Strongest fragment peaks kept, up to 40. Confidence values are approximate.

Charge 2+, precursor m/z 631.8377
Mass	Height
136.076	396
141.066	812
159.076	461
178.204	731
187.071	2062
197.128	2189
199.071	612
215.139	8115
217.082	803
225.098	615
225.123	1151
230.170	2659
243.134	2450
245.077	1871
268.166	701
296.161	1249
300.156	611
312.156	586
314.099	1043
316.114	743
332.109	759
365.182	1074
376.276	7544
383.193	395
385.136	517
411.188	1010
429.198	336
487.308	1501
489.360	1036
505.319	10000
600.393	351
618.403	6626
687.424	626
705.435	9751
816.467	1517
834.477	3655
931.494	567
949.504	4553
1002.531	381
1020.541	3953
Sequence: ELADESLEK(+229.16)
Est. probability: 0.99
Close rivals: none found
Formula: C51[13C]4H92N11[15N]O21; Matched intensity: 89%; Cleavages seen: 7 of 8; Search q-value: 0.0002; Measured neutral mass: 1261.661 Da; Order not shown by the fragments: E1-L2
Explained peaks: 159.076 (internal AD-CO) | 187.071 (internal AD) | 199.071 (internal ES-H2O) | 215.139 (a2+) | 217.082 (internal ES) | 225.123 (b2-H2O+) | 230.170 (whole tag) | 243.134 (b2+) | 245.077 (internal DE) | 296.161 (b3-H2O+) | 300.156 (internal LAD) | 314.099 (internal DES-H2O) | 316.114 (internal ADE) | 332.109 (internal DES) | 376.276 (y1+) | 411.188 (b4-H2O+) | 429.198 (b4+) | 487.308 (y2-H2O+) | 505.319 (y2+) | 600.393 (y3-H2O+) | 618.403 (y3+) | 687.424 (y4-H2O+) | 705.435 (y4+) | 816.467 (y5-H2O+) | 834.477 (y5+) | 931.494 (y6-H2O+) | 949.504 (y6+) | 1002.531 (y7-H2O+) | 1020.541 (y7+)

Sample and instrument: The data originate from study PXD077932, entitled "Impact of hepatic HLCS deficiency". The biological source of the sample is Mus musculus. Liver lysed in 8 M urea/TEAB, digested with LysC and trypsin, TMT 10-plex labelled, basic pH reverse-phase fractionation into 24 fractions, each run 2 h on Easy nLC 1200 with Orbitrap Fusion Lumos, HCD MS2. Sample details: run type: fraction series; material: liver; genotype: Hlcs floxed; time: 24 h fasted; tmt mix: eGFP-injected control and iCre-injected Hlcs liver knockout; fraction: 19. Protein cleavage by trypsin. The mass spectrometer used was Orbitrap Fusion Lumos, with HCD as the fragmentation method.